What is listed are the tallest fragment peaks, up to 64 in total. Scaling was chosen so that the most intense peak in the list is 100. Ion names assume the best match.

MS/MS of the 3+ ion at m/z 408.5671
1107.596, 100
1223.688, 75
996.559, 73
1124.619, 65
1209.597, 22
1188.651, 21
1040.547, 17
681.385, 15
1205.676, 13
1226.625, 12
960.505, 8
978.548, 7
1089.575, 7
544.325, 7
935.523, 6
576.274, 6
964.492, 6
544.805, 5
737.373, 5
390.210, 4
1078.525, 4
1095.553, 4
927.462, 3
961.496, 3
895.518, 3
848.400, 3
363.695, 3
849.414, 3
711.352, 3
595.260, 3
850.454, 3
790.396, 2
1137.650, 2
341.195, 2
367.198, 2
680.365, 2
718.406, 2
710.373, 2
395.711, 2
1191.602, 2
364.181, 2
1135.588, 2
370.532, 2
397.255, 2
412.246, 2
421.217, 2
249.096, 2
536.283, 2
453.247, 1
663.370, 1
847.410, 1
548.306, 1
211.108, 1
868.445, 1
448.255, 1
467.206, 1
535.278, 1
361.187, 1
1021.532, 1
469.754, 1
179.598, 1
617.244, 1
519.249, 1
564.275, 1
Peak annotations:
* 397.255 = y3
* 544.325 = y4
* 681.385 = y5
* 341.195 = y5^2+
* 895.518 = y6
* 448.255 = y6^2+
* 996.559 = y7
* 1124.619 = y8
* 680.365 = b5
* 964.492 = b7
* 978.548 = y7-18
* 1107.596 = y8-17
* 211.108 = b2-17
* 1223.688 = precursor
* 453.247 = int. TK[hydroxyisobutyryl]H
* 535.278 = int. HFHI
First choice: VQTK[hydroxyisobutyryl]HFHIK
Match probability: 90%
Mass error: -2.3 ppm
Bonds covered: 7 of 8
Observed mass: 1222.679 Da

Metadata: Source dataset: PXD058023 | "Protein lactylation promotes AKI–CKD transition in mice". Source species: Mus musculus. Experimental condition: material: kidney. The digest was prepared with trypsin. Data were collected on timsTOF Pro. The software merged each recognised isotope cluster into one peak at charge 1.